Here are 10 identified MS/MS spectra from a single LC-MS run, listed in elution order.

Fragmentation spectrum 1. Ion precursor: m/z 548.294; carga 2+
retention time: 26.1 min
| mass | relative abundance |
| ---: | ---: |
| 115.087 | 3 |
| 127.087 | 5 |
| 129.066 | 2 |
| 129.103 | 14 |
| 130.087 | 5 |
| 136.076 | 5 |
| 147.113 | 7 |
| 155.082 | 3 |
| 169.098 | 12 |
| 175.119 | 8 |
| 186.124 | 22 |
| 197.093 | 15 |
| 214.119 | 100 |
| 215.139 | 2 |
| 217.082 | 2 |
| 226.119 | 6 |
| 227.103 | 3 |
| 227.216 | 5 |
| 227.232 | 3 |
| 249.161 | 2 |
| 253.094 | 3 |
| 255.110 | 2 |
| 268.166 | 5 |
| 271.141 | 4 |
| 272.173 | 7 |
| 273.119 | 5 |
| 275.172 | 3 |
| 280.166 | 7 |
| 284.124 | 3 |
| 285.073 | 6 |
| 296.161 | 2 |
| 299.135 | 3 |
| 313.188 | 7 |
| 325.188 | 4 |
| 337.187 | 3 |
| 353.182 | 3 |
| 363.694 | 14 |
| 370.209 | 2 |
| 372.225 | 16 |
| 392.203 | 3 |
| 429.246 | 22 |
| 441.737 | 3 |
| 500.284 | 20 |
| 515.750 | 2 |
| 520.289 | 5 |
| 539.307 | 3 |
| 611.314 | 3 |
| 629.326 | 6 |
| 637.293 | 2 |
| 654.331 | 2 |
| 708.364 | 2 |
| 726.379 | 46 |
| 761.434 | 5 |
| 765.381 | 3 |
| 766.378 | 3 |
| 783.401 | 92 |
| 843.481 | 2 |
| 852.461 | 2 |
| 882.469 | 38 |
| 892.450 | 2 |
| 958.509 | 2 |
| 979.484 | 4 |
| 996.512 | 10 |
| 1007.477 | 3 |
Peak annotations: 147.113 y1 +K; 275.172 y2 +Q; 372.225 y3 +P; 429.246 y4 +G; 500.284 y5 +A; 629.326 y6 +E; 726.379 y7 +P; 363.694 y7++; 783.401 y8 +G; 392.203 y8++; 882.469 y9 +V; 441.737 y9++; 996.512 y10 +N; 214.119 b2 +VN; 313.188 b3 +V; 370.209 b4 +G; 129.103 y1-H2O; 130.087 y1-NH3; 611.314 y6-H2O; 708.364 y7-H2O; 766.378 y8-NH3; 979.484 y10-NH3; 197.093 b2-NH3; 296.161 b3-NH3; 353.182 b4-NH3; 186.124 a2; 127.087 internal GP-CO; 129.066 internal AG; 155.082 internal GP; 226.119 internal PQ; 227.103 internal PE; 271.141 internal NVG; 284.124 internal GPE
Top candidate: VNVGPEAGPQK
Confidence: 0.99
Runners-up: none
Mods: none | Calculated mass: 1094.5720 Da | Organism: Danio rerio

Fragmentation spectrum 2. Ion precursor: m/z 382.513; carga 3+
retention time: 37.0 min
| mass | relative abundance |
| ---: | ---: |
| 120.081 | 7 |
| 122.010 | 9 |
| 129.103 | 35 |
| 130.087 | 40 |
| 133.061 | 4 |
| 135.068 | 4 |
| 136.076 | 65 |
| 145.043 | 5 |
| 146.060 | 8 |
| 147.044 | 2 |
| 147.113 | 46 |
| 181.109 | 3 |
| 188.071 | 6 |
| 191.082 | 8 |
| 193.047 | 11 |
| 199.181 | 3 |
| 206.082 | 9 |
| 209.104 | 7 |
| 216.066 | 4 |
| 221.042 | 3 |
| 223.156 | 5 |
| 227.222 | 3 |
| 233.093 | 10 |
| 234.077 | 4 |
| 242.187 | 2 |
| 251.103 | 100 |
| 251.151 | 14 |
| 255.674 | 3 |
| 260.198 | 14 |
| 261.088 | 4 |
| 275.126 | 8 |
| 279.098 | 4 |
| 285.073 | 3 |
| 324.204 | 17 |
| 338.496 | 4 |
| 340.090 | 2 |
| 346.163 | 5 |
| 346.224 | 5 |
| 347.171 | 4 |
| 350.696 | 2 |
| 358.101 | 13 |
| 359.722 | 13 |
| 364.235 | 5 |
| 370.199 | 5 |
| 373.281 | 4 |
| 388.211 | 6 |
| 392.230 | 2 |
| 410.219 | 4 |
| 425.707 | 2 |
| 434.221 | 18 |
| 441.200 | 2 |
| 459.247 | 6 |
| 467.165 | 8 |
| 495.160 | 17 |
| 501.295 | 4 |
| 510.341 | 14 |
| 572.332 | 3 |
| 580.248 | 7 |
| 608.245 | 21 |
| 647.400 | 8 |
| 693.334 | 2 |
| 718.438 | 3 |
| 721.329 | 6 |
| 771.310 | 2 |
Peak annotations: 147.113 y1 +K; 260.198 y2 +I; 373.281 y3 +L; 510.341 y4 +H; 255.674 y4++; 647.400 y5 +H; 324.204 y5++; 718.438 y6 +A; 359.722 y6++; 434.221 y7++ +C[+45.9877]; 279.098 b2 +DY; 129.103 y1-H2O; 130.087 y1-NH3; 242.187 y2-H2O; 425.707 y7-NH3++; 261.088 b2-H2O; 251.103 a2; 181.109 internal AH-CO; 193.047 internal C[+45.9877]A-CO; 209.104 internal AH; 221.042 internal C[+45.9877]A; 223.156 internal HL-CO; 251.151 internal HL; 275.126 internal HH; 346.163 internal AHH; 358.101 internal C[+45.9877]AH; 364.235 internal HLI; 388.211 internal HHL; 459.247 internal AHHL; 495.160 internal C[+45.9877]AHH; 501.295 internal HHLI; 136.076 Y immonium
Top candidate: DYC[+45.9877]AHHLIK
Confidence: 0.90
Runners-up: none
Organism: Danio rerio

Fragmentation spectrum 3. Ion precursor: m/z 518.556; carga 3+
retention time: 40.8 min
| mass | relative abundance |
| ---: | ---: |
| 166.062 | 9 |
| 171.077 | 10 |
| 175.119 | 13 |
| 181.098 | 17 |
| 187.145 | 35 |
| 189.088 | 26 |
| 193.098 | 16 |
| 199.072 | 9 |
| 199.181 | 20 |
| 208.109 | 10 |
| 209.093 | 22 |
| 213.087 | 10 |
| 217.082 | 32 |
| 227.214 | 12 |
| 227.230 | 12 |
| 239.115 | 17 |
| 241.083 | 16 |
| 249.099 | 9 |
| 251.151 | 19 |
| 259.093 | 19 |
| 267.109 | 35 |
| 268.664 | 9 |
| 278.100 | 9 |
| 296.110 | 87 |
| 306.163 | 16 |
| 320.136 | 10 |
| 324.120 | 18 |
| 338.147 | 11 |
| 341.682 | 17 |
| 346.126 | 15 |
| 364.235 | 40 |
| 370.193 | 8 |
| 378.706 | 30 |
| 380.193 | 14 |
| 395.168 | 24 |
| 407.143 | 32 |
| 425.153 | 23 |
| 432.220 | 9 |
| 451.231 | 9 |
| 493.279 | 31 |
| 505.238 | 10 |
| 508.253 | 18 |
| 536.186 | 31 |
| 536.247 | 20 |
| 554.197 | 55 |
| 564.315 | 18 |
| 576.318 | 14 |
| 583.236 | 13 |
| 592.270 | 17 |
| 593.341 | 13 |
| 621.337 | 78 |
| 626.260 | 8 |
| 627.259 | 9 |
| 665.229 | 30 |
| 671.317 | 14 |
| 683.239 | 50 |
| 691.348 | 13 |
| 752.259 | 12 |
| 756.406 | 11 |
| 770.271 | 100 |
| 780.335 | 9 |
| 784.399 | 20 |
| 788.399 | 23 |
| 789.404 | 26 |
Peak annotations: 296.110 y2 +C[+45.9877]K; 425.153 y3 +E; 554.197 y4 +E; 683.239 y5 +E; 770.271 y6 +S; 364.235 b3 +IIH; 493.279 b4 +E; 564.315 b5 +A; 621.337 b6 +G; 784.399 b7 +Y; 278.100 y2-H2O; 407.143 y3-H2O; 536.186 y4-H2O; 665.229 y5-H2O; 752.259 y6-H2O; 199.181 a2; 593.341 a6; 756.406 a7; 189.088 internal SE-CO; 199.072 internal SE-H2O; 217.082 internal SE; 239.115 internal HE-CO; 241.083 internal EE-H2O; 249.099 internal HE-H2O; 251.151 internal IH; 259.093 internal EE; 267.109 internal HE; 320.136 internal HEA-H2O; 338.147 internal HEA; 346.126 internal SEE; 380.193 internal IHE; 395.168 internal HEAG; 451.231 internal IHEA
Top candidate: IIHEAGYSEEEC[+45.9877]K
Confidence: 0.90
Runners-up: none

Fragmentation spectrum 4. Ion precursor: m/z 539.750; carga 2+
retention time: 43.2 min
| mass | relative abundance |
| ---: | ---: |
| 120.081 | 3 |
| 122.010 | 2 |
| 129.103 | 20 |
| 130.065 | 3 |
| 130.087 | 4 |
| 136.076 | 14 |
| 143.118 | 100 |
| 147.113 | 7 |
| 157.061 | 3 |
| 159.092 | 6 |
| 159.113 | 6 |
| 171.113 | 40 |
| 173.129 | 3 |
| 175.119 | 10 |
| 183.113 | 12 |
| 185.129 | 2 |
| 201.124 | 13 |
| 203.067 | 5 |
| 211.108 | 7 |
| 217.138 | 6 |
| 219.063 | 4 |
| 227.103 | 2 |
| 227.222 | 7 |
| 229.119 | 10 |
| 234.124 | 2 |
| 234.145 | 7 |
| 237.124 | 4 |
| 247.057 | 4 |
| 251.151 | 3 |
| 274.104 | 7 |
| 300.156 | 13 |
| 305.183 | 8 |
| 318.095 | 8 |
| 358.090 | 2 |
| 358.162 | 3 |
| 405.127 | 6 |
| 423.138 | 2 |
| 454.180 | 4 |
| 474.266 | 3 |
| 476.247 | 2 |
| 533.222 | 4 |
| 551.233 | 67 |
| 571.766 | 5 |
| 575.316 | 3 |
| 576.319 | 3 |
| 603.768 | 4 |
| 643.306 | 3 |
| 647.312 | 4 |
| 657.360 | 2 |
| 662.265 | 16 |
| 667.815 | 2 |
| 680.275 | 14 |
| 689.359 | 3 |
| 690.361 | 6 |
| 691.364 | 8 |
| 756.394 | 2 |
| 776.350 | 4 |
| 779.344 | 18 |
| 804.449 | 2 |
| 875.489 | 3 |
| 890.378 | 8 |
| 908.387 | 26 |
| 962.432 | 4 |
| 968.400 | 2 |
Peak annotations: 147.113 y1 +K; 234.145 y2 +S; 305.183 y3 +A; 454.180 y4 +C[+45.9877]; 551.233 y5 +P; 680.275 y6 +E; 779.344 y7 +V; 908.387 y8 +E; 171.113 b2 +AV; 300.156 b3 +E; 129.103 y1-H2O; 130.087 y1-NH3; 533.222 y5-H2O; 662.265 y6-H2O; 890.378 y8-H2O; 143.118 a2; 201.124 internal VE-CO; 211.108 internal VE-H2O; 219.063 internal PC[+45.9877]-CO; 227.103 internal EP; 229.119 internal VE; 247.057 internal PC[+45.9877]; 318.095 internal PC[+45.9877]A; 358.162 internal EVE; 405.127 internal PC[+45.9877]AS
Top candidate: AVEVEPC[+45.9877]ASK
Confidence: 0.90
Runners-up: none
Organism: Danio rerio
Looks chimeric with: SDALNTAIDR (2+, m/z 538.27): 175.119 y1; 203.067 b2; 274.104 b3; 474.266 y4; 575.316 y5; 689.359 y6

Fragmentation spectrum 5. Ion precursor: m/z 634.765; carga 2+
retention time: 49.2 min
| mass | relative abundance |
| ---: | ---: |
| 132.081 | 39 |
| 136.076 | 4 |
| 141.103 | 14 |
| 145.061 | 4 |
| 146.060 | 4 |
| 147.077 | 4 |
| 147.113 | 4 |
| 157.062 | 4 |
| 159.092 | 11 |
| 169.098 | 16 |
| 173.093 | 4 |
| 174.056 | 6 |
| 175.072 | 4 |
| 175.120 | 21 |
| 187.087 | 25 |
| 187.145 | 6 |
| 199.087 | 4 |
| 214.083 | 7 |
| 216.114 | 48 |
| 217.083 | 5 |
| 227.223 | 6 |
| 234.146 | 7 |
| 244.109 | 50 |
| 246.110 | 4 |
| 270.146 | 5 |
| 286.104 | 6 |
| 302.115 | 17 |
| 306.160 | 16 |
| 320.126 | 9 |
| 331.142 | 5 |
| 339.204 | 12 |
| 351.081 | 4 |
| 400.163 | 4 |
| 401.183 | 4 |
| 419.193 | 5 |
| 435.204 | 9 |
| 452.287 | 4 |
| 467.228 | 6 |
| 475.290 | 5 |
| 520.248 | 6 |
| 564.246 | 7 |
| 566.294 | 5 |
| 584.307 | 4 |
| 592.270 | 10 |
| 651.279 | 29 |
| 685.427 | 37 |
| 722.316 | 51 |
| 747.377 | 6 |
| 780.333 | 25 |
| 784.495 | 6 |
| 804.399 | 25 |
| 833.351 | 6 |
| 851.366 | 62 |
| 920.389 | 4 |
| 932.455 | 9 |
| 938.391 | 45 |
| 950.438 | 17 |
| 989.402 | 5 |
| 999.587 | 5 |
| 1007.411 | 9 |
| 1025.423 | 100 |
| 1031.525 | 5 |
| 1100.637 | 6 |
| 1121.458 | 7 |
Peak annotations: 175.120 y1 +R; 306.160 y2 +M; 435.204 y3 +E; 564.246 y4 +E; 651.279 y5 +S; 722.316 y6 +A; 851.366 y7 +E; 938.391 y8 +S; 1025.423 y9 +S; 244.109 b2 +GW; 331.142 b3 +S; 833.351 y7-H2O; 920.389 y8-H2O; 1007.411 y9-H2O; 400.163 b4-H2O; 216.114 a2; 147.077 internal SS-CO; 157.062 internal SS-H2O; 175.072 internal SS; 217.083 internal SE; 159.092 W immonium
Top candidate: GWSSEASEEMR
Confidence: 0.99
Runners-up: none
Mods: none | Calculated mass: 1267.5139 Da | Organism: Danio rerio

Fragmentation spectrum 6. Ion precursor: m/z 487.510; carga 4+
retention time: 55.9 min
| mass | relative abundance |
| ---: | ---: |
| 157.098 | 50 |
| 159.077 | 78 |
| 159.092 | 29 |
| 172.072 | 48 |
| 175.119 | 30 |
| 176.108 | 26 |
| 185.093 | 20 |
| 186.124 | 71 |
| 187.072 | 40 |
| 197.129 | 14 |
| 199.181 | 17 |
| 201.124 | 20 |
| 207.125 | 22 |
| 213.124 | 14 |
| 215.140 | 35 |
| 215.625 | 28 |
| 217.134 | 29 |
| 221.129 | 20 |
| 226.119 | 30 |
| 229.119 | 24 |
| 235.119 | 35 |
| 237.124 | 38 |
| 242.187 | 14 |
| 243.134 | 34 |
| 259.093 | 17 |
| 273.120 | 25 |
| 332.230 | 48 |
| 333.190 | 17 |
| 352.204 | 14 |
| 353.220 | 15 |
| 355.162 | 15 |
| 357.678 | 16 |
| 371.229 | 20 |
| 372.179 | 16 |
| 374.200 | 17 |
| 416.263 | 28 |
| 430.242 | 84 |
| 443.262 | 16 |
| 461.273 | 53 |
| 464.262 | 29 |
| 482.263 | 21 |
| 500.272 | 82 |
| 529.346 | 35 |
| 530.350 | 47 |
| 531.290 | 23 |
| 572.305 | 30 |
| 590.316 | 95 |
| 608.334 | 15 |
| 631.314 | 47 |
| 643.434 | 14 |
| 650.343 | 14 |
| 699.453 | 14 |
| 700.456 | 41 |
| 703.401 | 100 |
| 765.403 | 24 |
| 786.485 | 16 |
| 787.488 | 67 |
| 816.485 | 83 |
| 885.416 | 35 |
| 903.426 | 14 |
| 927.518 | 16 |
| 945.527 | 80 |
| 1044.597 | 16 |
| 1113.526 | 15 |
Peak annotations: 332.230 y3 +GKK; 461.273 y4 +E; 590.316 y5 +E; 703.401 y6 +L; 352.204 y6++; 816.485 y7 +L; 945.527 y8 +E; 1044.597 y9 +V; 608.334 y11++ +GN; 242.187 b2 +KL; 371.229 b3 +E; 500.272 b4 +E; 631.314 b5 +M; 903.426 b8 +TGN; 443.262 y4-H2O; 572.305 y5-H2O; 927.518 y8-H2O; 464.262 y8-H2O++; 650.343 y12-NH3++; 353.220 b3-H2O; 482.263 b4-H2O; 357.678 b6-H2O++; 885.416 b8-H2O; 1113.526 b10-H2O; 159.077 internal TG; 172.072 internal GN; 186.124 internal GK; 187.072 internal EG; 201.124 internal VE-CO; 215.140 internal LE-CO; 229.119 internal VE; 243.134 internal LE; 259.093 internal EE; 273.120 internal TGN; 372.179 internal LEE
Top candidate: KLEEMTGNVELLEEGKK
Confidence: 0.99
Runners-up: none
Mods: none | Calculated mass: 1946.0030 Da | Organism: Danio rerio

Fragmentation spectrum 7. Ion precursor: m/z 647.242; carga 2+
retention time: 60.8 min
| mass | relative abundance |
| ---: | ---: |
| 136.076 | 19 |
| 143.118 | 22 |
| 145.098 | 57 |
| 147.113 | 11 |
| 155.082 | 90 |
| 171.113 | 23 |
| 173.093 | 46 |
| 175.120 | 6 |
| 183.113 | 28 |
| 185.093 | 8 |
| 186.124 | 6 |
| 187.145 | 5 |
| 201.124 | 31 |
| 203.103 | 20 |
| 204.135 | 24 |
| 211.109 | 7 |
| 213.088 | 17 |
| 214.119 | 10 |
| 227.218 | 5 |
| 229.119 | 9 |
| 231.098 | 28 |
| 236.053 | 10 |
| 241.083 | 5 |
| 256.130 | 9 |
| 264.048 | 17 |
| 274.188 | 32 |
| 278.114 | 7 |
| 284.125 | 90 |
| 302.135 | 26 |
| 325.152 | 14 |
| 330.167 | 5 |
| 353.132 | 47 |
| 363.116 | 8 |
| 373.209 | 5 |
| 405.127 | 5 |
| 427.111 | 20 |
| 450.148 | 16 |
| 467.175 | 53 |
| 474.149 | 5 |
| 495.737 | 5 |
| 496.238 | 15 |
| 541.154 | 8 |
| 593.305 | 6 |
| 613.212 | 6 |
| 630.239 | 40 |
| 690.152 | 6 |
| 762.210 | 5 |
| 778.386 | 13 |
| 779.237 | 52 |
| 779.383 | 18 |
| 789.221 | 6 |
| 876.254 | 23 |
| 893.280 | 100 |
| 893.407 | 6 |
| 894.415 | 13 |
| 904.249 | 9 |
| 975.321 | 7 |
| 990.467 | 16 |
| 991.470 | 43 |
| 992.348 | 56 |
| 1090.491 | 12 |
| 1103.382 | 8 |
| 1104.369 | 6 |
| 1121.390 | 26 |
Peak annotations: 147.113 y1 +K; 204.135 y2 +G; 353.132 y3 +C[+45.9877]; 467.175 y4 +N; 630.239 y5 +Y; 779.237 y6 +C[+45.9877]; 893.280 y7 +N; 992.348 y8 +V; 1121.390 y9 +E; 173.093 b2 +AT; 302.135 b3 +E; 186.124 y2-H2O; 450.148 y4-NH3; 613.212 y5-NH3; 762.210 y6-NH3; 876.254 y7-NH3; 975.321 y8-NH3; 1103.382 y9-H2O; 1104.369 y9-NH3; 155.082 b2-H2O; 284.125 b3-H2O; 145.098 a2; 201.124 internal EV-CO; 203.103 internal TE-CO; 211.109 internal EV-H2O; 213.088 internal TE-H2O; 214.119 internal VN; 229.119 internal EV; 231.098 internal TE; 236.053 internal NC[+45.9877]-CO; 264.048 internal NC[+45.9877]; 278.114 internal YN; 330.167 internal TEV; 363.116 internal VNC[+45.9877]; 427.111 internal NC[+45.9877]Y; 541.154 internal NC[+45.9877]YN; 136.076 Y immonium
Top candidate: ATEVNC[+45.9877]YNC[+45.9877]GK
Confidence: 0.90
Runners-up: none
Organism: Danio rerio

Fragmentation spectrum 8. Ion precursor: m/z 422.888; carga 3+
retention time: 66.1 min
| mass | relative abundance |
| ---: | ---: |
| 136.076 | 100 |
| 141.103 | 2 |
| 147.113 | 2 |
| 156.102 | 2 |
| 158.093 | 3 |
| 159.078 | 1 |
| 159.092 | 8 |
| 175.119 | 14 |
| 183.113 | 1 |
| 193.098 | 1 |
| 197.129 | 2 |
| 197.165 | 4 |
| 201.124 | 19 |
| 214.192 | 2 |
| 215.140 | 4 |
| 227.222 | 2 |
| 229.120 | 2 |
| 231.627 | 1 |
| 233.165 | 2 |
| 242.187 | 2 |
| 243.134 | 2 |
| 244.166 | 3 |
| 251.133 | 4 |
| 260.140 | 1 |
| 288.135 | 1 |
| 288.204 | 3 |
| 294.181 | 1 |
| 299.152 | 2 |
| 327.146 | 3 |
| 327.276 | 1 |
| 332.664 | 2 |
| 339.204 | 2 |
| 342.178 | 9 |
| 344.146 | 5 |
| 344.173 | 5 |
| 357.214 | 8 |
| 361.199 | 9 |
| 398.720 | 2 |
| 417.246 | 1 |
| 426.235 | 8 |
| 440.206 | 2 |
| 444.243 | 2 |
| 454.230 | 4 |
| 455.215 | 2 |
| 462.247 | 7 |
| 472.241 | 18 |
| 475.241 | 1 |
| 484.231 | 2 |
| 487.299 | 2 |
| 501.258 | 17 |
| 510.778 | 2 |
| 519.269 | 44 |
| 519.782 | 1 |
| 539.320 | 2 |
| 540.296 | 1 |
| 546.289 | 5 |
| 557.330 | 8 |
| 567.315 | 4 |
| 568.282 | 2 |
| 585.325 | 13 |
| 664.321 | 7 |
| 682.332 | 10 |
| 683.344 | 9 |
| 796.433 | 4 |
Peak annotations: 175.119 y1 +R; 361.199 y2 +W; 462.247 y3 +T; 231.627 y3++; 519.269 y4 +G; 260.140 y4++; 682.332 y5 +Y; 242.187 b2 +KL; 357.214 b3 +D; 472.241 b4 +D; 585.325 b5 +L; 158.093 y1-NH3; 344.173 y2-NH3; 501.258 y4-H2O; 251.133 y4-H2O++; 664.321 y5-H2O; 332.664 y5-H2O++; 339.204 b3-H2O; 454.230 b4-H2O; 455.215 b4-NH3; 567.315 b5-H2O; 214.192 a2; 444.243 a4; 557.330 a5; 159.078 internal GT; 288.135 internal TW; 344.146 internal LDD; 136.076 Y immonium; 159.092 W immonium
Top candidate: KLDDLYGTWR
Confidence: 0.99
Runners-up: none
Mods: none | Calculated mass: 1265.6404 Da | Organism: Danio rerio
Looks chimeric with: DIEIIHEELR (3+, m/z 422.90): 229.120 b2; 288.204 y2; 417.246 y3; 546.289 y4; 683.344 y5; 796.433 y6

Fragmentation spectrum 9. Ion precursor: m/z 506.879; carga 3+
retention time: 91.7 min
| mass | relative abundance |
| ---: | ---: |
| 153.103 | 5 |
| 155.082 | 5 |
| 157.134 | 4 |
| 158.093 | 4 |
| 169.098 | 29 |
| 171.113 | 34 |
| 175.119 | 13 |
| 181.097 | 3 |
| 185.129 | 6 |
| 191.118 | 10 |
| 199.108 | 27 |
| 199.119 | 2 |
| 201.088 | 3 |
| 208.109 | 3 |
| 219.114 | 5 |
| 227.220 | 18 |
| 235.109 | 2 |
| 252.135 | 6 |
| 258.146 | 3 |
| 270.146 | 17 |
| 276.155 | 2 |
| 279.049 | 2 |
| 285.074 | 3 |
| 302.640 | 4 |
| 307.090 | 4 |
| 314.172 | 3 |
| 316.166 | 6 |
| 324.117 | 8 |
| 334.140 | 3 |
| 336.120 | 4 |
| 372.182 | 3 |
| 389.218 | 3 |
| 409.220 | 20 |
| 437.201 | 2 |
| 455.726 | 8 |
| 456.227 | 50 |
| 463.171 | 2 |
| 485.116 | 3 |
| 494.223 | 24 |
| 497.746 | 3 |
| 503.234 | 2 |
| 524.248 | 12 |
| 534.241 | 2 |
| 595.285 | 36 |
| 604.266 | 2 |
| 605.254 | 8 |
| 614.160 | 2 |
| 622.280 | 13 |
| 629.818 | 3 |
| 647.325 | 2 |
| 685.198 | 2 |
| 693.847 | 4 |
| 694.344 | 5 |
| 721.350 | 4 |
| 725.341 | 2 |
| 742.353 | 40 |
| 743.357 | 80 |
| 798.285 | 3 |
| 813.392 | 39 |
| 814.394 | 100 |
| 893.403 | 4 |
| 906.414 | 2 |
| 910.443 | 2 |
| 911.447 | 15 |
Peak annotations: 175.119 y1 +R; 324.117 y2 +C[+45.9877]; 437.201 y3 +I; 494.223 y4 +G; 622.280 y5 +Q; 721.350 y6 +V; 893.403 y8 +GD; 185.129 b2 +IA; 314.172 b3 +E; 463.171 b4 +C[+45.9877]; 798.285 b7 +YGD; 158.093 y1-NH3; 307.090 y2-NH3; 605.254 y5-NH3; 157.134 a2
Top candidate: IAEC[+45.9877]YGDVQGIC[+45.9877]R
Confidence: 0.90
Runners-up: none
Organism: Danio rerio

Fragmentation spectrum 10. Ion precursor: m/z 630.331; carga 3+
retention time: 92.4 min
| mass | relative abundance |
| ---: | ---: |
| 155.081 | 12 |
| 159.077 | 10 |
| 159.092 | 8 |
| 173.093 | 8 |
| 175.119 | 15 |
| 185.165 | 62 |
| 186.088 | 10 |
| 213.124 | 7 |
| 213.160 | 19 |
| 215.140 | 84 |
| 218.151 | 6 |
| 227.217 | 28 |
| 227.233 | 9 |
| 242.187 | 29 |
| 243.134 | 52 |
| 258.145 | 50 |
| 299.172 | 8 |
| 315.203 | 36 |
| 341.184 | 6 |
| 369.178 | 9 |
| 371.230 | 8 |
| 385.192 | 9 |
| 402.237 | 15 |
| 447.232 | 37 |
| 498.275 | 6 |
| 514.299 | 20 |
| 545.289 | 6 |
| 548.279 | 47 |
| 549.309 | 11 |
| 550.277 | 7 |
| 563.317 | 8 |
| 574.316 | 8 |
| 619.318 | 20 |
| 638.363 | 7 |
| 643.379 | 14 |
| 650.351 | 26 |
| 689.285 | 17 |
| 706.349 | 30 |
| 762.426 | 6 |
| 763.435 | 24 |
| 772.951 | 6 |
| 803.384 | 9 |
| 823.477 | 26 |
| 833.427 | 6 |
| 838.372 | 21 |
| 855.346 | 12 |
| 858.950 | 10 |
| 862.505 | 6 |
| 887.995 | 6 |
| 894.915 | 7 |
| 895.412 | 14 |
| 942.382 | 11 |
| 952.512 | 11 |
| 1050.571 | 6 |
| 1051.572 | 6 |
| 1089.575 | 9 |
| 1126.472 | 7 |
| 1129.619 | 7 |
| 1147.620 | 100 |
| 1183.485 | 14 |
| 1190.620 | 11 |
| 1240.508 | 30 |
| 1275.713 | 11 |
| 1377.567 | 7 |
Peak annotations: 175.119 y1 +R; 563.317 y5; 823.477 y7 +FL; 952.512 y8 +E; 1089.575 y9 +H; 545.289 y9++; 1190.620 y10 +T; 858.950 y15++; 173.093 b2 +AT; 155.081 b2-H2O
Top candidate: ATANDLLTHEFLTVTSR
Confidence: 0.90
Runners-up: none
Mods: none | Calculated mass: 1887.9690 Da | Organism: Danio rerio
Looks chimeric with: IETGVLKPGMVLTFSPAK (3+, m/z 630.03): 218.151 y2; 243.134 b2; 315.203 y3; 402.237 y4; 549.309 y5; 650.351 y6; 763.435 y7; 862.505 y8; 1050.571 y10; 1147.620 y11; 1275.713 y12

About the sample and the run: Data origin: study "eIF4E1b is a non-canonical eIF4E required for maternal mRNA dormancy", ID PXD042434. Sampled organism(s): Danio rerio. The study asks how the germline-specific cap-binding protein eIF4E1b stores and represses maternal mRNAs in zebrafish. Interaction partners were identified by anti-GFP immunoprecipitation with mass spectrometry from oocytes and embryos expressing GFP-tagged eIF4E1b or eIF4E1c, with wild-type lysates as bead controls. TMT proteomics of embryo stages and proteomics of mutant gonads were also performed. Enzyme: trypsin. Precursor fragmentation: HCD.